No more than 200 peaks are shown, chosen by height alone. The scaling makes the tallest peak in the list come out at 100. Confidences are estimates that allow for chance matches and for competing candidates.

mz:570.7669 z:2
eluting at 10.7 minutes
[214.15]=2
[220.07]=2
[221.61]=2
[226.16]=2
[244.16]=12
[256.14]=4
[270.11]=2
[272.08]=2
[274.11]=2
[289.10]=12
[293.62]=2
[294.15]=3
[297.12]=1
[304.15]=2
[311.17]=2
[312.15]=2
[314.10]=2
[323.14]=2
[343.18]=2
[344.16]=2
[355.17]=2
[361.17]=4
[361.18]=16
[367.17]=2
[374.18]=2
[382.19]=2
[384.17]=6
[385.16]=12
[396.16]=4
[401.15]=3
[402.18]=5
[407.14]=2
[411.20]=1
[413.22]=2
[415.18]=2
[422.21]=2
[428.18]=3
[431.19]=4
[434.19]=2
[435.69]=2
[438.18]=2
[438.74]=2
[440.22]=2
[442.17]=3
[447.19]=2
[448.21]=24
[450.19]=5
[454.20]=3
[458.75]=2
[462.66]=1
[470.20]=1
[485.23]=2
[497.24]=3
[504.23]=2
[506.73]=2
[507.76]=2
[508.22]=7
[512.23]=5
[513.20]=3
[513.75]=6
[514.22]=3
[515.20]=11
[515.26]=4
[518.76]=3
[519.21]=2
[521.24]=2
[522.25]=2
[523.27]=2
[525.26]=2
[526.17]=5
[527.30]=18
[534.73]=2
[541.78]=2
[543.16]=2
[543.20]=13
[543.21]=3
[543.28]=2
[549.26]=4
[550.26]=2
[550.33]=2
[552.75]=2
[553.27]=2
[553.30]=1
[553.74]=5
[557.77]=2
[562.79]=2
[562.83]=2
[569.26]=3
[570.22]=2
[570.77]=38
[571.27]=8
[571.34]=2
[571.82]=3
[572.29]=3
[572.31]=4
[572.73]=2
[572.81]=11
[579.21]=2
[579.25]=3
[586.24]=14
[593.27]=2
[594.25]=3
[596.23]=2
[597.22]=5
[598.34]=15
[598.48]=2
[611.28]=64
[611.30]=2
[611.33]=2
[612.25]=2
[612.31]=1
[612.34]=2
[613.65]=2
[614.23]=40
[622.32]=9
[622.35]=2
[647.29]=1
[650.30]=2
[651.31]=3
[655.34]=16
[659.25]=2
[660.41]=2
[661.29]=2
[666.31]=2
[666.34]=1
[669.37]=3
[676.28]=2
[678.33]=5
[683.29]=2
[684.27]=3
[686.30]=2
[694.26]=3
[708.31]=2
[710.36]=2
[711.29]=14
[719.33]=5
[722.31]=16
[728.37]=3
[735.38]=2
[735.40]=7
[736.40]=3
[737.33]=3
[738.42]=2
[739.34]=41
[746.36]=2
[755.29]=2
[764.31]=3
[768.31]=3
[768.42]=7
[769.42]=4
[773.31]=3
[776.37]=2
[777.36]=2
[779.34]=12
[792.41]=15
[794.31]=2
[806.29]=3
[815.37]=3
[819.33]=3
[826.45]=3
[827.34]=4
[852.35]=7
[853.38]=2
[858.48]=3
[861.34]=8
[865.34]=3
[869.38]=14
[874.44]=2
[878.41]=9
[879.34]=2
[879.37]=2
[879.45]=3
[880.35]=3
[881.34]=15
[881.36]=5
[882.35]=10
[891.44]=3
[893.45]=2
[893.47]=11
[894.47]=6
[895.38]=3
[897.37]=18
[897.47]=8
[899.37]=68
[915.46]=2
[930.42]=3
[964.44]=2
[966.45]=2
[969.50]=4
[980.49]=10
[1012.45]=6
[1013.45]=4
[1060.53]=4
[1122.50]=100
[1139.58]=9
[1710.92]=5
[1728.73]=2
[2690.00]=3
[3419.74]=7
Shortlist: {"C[+57.0215]STGHAPWPK": "confident, 99%"}
Precursor mass error: +0.9 ppm
Backbone bonds with an ion: 8 of 9
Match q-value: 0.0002
Precursor neutral mass: 1139.519 Da
Peak labels: 244.16 y2 | 527.30 y4 | 598.34 y5 | 735.40 y6 | 792.41 y7 | 893.47 y8 | 980.49 y9 | 543.20 b5 | 614.23 b6 | 711.29 b7 | 897.37 b8 | 413.22 y3-NH3 | 596.23 b6-H2O | 879.37 b8-H2O | 220.07 a2 | 515.20 a5 | 586.24 a6 | 683.29 a7 | 869.38 a8 | 570.77 prec 2+ | 571.27 prec 2+ iso1 | 736.40 y6 iso1 | 894.47 y8 iso1
Apparently also in the isolation window: GNAEILEHEK (2+, m/z 570.29): 485.23 b5 | 655.34 y5 | 768.42 y6 | 897.47 y7

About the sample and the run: The biological source of the sample is Adineta vaga. Recorded for this sample: material: whole animal soluble protein extract. The digestion used trypsin. Instrument = timsTOF Pro.